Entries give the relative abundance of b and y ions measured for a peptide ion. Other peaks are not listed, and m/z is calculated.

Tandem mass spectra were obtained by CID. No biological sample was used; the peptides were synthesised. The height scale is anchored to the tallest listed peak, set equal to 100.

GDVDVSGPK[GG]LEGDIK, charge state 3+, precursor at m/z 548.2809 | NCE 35
173.056 4 b2
260.197 11 y2
272.124 9 b3
337.690 2 y6^2+
375.224 1 y3
387.151 8 b4
432.245 7 y4
458.759 4 y7^2+
485.235 10 b9^2+
486.219 27 b5
507.285 8 y8^2+
535.796 50 y9^2+
541.777 13 b10^2+
561.288 11 y5
573.251 9 b6
579.312 93 y10^2+
606.299 7 b11^2+
628.846 32 y11^2+
630.273 5 b7
634.810 2 b12^2+
674.372 14 y6
686.359 86 y12^2+
692.323 17 b13^2+
727.326 1 b8
735.894 100 y13^2+
748.865 3 b14^2+
916.510 2 y7

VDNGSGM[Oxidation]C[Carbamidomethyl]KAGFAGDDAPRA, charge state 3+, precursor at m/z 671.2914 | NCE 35
215.103 2 b2
329.146 3 b3
343.209 13 y3
351.164 1 y7^2+
386.167 6 b4
414.246 26 y4
460.217 7 y9^2+
473.199 3 b5
483.194 2 b9^2+
488.728 3 y10^2+
518.713 4 b10^2+
524.246 4 y11^2+
529.273 23 y5
530.221 6 b6
547.224 6 b11^2+
588.294 14 y12^2+
620.758 18 b12^2+
644.300 38 y6
656.276 21 b13^2+
677.256 3 b7
684.787 6 b14^2+
701.321 100 y7
741.827 21 y14^2+
770.338 44 y15^2+
772.358 59 y8
799.814 19 b16^2+
813.854 27 y16^2+
835.333 12 b17^2+
837.287 3 b8
842.364 42 y17^2+
883.859 2 b18^2+
899.386 41 y18^2+
919.427 9 y9
956.899 21 y19^2+
961.910 16 b19^2+
965.382 3 b9
976.448 13 y10
1036.419 3 b10
1047.485 5 y11
1093.440 4 b11
1240.509 2 b12

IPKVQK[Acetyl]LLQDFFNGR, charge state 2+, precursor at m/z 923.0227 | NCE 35
339.239 5 b3
346.183 6 y3
438.307 12 b4
493.252 12 y4
566.366 5 b5
603.366 1 b10^2+
640.320 64 y5
704.373 1 y11^2+
736.472 26 b6
750.435 2 b12^2+
753.907 1 y12^2+
755.347 30 y6
807.456 1 b13^2+
817.954 100 y13^2+
835.967 1 b14^2+
849.556 33 b7
866.481 94 y14^2+
883.406 37 y7
962.640 24 b8
996.490 44 y8
1090.698 22 b9
1109.574 29 y9
1205.725 38 b10
1279.679 20 y10
1352.794 9 b11
1407.738 23 y11
1499.862 5 b12
1506.806 21 y12
1613.905 3 b13
1634.901 7 y13
1670.927 2 b14

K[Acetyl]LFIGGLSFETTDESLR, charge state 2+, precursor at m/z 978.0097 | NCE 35
284.197 4 b2
375.235 6 y3
431.265 35 b3
504.278 8 y4
544.349 11 b4
601.371 7 b5
618.337 1 b11^2+
619.305 8 y5
658.392 9 b6
720.352 11 y6
726.374 3 b13^2+
771.476 20 b7
821.400 25 y7
836.415 17 y15^2+
858.508 7 b8
892.957 2 y16^2+
950.443 26 y8
1005.577 3 b9
1097.511 29 y9
1134.619 8 b10
1184.543 72 y10
1235.667 4 b11
1297.627 11 y11
1336.715 3 b12
1354.649 31 y12
1411.670 100 y13
1451.742 5 b13
1524.754 30 y14
1580.784 4 b14
1667.816 1 b15
1671.822 20 y15
1780.900 2 b16